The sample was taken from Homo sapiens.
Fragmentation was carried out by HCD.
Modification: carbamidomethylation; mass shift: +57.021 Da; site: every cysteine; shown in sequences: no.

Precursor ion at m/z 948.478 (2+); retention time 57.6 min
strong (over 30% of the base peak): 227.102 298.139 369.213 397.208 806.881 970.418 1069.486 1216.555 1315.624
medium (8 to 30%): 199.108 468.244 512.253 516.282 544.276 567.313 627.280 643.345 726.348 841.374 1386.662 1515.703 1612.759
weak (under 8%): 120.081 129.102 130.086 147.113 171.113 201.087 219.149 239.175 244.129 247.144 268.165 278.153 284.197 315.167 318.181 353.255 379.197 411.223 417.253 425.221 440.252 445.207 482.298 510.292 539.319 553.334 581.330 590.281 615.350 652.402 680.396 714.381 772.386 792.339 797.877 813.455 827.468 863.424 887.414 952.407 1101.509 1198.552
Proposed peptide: LGIPEAVFVEDVDSFMK
Probability: 99%
Modifications: none
Chemical formula: C87H134N18O27S
Calculated monoisotopic mass: 1894.9387 Da
Protein: Prefoldin subunit 3 (VBP1, P61758)
Position in protein: 23-39
Protein's organism: Homo sapiens
Measured neutral mass: 1894.941 Da
Residues the ladder does not order: L1-G2
Peaks accounted for: 1216.555 [y10], 298.139 [internal-PEA], 806.881 [y14++], 397.208 [internal-GIPE], 227.102 [internal-PE], 1069.486 [y9], 970.418 [y8], 1315.624 [y11], 1386.662 [y12], 1612.759 [y14], 512.253 [y4], 544.276 [internal-PEAVF], 199.108 [internal-PE-CO], 841.374 [y7], 726.348 [y6], 627.280 [y5], 643.345 [internal-PEAVFV], 1515.703 [y13], 278.153 [y2], 581.330 [b6], 652.402 [a7], 680.396 [b7], 553.334 [a6], 510.292 [b5], 171.113 [b2], 284.197 [b3], 425.221 [y3], 147.113 [y1], 120.081 [immonium F], 797.877 [y14-H2O++], 952.407 [y8-H2O], 482.298 [a5], 268.165 [internal-GIP], 863.424 [y15++], 247.144 [internal-VF], 318.181 [internal-AVF], 129.102 [y1-H2O], 1198.552 [y10-H2O], 411.223 [internal-IPEA], 130.086 [y1-NH3], 827.468 [b8], 219.149 [internal-VF-CO], 201.087 [internal-EA]